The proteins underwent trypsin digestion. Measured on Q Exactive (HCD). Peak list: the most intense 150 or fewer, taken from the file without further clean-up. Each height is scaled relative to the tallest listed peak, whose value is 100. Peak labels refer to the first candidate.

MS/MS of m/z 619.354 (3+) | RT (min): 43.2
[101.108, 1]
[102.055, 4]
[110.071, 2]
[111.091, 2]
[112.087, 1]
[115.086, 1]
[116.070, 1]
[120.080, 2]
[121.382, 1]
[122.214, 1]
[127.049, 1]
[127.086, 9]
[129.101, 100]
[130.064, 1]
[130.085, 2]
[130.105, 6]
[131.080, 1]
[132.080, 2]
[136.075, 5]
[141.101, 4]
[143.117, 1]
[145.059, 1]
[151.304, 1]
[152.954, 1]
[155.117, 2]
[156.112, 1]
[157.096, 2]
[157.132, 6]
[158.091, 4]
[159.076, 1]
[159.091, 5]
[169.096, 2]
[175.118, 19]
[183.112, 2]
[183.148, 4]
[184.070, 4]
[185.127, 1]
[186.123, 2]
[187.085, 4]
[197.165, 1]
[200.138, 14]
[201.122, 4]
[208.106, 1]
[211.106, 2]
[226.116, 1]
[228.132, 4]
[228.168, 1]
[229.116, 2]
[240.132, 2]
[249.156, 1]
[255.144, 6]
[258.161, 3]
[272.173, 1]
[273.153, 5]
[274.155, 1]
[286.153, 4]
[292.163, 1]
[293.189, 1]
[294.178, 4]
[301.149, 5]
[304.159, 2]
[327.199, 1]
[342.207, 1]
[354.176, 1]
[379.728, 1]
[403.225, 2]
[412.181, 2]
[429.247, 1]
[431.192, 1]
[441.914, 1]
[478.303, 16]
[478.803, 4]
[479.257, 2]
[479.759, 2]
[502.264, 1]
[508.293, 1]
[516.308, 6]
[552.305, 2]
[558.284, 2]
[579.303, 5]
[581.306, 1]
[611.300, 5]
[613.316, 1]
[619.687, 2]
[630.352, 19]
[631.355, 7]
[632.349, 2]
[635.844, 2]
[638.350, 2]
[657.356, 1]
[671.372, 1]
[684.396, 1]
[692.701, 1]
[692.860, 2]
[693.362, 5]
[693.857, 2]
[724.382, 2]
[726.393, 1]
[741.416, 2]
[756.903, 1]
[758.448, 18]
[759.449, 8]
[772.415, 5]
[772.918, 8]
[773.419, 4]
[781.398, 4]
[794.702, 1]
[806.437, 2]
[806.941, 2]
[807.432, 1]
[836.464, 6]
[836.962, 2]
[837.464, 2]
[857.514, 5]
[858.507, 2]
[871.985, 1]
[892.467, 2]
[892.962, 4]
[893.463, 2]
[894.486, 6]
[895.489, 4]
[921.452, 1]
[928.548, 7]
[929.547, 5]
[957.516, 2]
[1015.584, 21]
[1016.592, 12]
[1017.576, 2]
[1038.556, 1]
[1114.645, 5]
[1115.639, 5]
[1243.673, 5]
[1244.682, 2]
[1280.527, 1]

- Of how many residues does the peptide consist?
  It contains 18 residues.

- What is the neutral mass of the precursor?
  By the relation M = (m/z − 1.00728) × 3, M is 1855.040 Da.

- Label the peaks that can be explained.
  1015.584 y(9)
630.352 y(5)
175.118 y(1)
758.448 y(6)
1016.592 y(9) iso1
772.918 y(15)++ iso1
759.449 y(6) iso1
631.355 y(5) iso1
928.548 y(8)
836.464 y(16)++
516.308 y(4)
157.132 a(2)
255.144 internal-KGS-H2O
857.514 y(7)
772.415 y(15)++
1115.639 y(10) iso1
1114.645 y(10)
929.547 y(8) iso1
273.153 internal-KGS
1243.673 y(11)
301.149 internal-GSGV
102.055 imm. E
286.153 y(2)-H2O
158.091 y(1)-NH3
773.419 y(15)++ iso2
1244.682 y(11) iso1
741.416 y(6)-NH3
304.159 y(2)
836.962 y(16)++ iso1
837.464 y(16)++ iso2
724.382 b(8)-H2O
403.225 y(3)
871.985 y(17)++
274.155 internal-KGS iso1
508.293 y(9)++
185.127 b(2)
379.728 y(6)++
327.199 internal-NLV
613.316 y(5)-NH3
101.108 imm. K
112.087 imm. R-NH3

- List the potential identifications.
  IAKGSGVEVSAVKNLVER
Conf.: 99%

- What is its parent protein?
  Signal recognition particle protein (ffh, O69874), residues 439 to 456.

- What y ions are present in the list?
  y1, y2, y3, y4, y5, y6, y7, y8, y9, y10, y11, y15, y16 and y17.

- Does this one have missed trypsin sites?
  The enzyme failed to cut after K3 and K13, giving a count of 2.

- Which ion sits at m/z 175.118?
  Peak m/z 175.118 -> y(1): the last residue (R), charge 1+.